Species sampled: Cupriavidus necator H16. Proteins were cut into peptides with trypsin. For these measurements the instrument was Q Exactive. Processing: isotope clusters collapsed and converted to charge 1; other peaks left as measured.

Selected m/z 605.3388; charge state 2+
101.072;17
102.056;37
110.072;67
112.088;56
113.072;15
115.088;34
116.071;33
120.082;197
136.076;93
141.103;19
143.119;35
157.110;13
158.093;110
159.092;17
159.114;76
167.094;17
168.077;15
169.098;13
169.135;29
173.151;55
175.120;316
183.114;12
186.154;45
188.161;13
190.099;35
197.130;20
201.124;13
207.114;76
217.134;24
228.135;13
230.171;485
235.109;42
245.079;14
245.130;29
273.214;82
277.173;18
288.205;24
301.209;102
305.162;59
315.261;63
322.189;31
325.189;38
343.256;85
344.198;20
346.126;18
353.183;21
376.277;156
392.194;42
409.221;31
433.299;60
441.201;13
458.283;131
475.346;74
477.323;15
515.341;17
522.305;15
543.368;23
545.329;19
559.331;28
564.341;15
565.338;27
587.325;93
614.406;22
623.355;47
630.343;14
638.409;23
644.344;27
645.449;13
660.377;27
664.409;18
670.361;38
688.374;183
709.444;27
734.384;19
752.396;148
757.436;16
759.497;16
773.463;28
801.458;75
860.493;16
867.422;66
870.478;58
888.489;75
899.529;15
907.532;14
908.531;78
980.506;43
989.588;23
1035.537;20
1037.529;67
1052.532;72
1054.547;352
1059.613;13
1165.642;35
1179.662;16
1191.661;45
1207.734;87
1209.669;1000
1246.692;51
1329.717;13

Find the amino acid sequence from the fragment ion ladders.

A neutral mass of 1208.663 Da follows from the precursor at m/z 605.3388 with charge 2+.

Beginning at water plus a proton (19.018), read the y ions from the C-terminus:
y1 175.120: +156.102 = R
y2 322.189: +147.069 = F
y3 409.221: +87.032 = S
y4 522.305: +113.084 = L/I
y5 623.355: +101.050 = T
y6 752.396: +129.041 = E
y7 867.422: +115.026 = D
Last y ion to MH+: 342.25 = L/I with the terminal +229.16

With a proton (1.007) as the starting point, the b ladder from the N-terminus reads:
b1 343.256: +342.249 = L/I with the terminal +229.16
b2 458.283: +115.027 = D
b3 587.325: +129.042 = E
b4 688.374: +101.049 = T
b5 801.458: +113.084 = L/I
b6 888.489: +87.031 = S
Taking water and the last b ion from MH+ leaves 303.17 = a gap (could be F + R, in either order)

Peptide matched to the spectrum: (tmt)-LDETISFR, computed mass 1208.660 Da. The masses do not tell L from I, so that choice is not read from the ladders.

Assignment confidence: high, 99%
Interpreted peaks:
102.056: imm E
112.088: imm R-NH3
120.082: imm F
157.110: y1-H2O
158.093: y1-NH3
175.120: y1
230.171: intact tag
305.162: y2-NH3
315.261: a1
322.189: y2
343.256: b1
346.126: int. DET
392.194: y3-NH3
409.221: y3
458.283: b2
522.305: y4
559.331: a3
587.325: b3
623.355: y5
660.377: a4
670.361: b4-H2O
688.374: b4
734.384: y6-H2O
752.396: y6
773.463: a5
801.458: b5
860.493: a6
867.422: y7
870.478: b6-H2O
888.489: b6
1209.669: precursor